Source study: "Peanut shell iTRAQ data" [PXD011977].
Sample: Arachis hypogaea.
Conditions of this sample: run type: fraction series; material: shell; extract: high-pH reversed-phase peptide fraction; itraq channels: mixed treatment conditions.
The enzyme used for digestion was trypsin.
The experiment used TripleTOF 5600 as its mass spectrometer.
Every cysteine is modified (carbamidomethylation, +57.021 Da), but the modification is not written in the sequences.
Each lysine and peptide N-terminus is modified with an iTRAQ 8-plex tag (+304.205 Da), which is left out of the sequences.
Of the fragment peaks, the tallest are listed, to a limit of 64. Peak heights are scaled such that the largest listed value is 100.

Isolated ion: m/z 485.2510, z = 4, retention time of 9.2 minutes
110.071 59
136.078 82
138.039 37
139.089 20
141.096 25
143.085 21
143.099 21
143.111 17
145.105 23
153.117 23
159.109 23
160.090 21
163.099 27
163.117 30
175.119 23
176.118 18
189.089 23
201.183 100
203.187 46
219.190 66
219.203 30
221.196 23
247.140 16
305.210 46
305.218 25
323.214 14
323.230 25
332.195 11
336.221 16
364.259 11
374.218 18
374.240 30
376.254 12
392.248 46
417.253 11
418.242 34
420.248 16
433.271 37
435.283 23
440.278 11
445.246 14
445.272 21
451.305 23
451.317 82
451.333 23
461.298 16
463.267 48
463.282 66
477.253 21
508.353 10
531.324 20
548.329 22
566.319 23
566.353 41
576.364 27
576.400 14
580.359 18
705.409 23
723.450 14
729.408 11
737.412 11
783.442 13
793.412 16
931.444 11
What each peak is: immonium Y 136.078 | b1 392.248 | a2 435.283 | b2-H2O 445.272 | y1 451.317 | b2 463.282 | y2-H2O 548.329 | y2 566.353 | b3 576.364 | b4 705.409 | y3 729.408
Rank 1: SAIENSTSDYDK, probability 99%
Mods: only the fixed ones | Calculated monoisotopic mass: 1936.9839 Da | Bond coverage: 7 of 11 | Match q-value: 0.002 | Precursor neutral mass: 1936.975 Da